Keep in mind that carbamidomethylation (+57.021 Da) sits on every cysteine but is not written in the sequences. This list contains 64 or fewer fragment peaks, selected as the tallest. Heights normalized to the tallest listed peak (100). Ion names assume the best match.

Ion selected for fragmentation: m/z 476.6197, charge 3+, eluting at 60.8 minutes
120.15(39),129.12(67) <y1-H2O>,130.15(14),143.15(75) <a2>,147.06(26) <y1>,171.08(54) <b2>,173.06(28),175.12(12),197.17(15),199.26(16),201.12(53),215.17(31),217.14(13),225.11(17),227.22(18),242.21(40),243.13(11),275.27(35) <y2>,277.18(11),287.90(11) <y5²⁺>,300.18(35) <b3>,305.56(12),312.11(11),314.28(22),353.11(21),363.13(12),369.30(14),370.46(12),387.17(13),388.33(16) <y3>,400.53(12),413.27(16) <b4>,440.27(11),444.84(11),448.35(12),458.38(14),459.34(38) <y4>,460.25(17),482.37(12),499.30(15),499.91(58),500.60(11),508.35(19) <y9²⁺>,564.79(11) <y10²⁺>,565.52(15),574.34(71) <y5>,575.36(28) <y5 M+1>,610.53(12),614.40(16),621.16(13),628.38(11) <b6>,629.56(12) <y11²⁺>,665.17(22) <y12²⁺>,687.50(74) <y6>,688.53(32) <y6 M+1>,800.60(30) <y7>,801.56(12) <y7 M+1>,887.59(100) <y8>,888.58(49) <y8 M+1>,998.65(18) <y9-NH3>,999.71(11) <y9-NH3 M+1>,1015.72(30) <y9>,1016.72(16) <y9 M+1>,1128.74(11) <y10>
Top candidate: VAELQSLIDALKK - very high, 99%
Modified residues: none | Elemental formula: C64H114N16O20 | Calculated mass: 1426.8395 Da | Mass error: -1.6 ppm | Matched intensity: 58% | Bonds covered: 12 of 12 | Precursor neutral mass: 1426.837 Da | Residues the ladder does not order: none

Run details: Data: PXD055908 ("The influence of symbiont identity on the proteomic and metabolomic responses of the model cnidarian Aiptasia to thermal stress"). organism=Exaiptasia diaphana. Sample conditions: material: host tissue fraction (symbionts removed). Cleavage enzyme: trypsin. Precursors were fragmented using HCD; instrument: Orbitrap Fusion Lumos. Fragment tolerance: 0.5 m/z.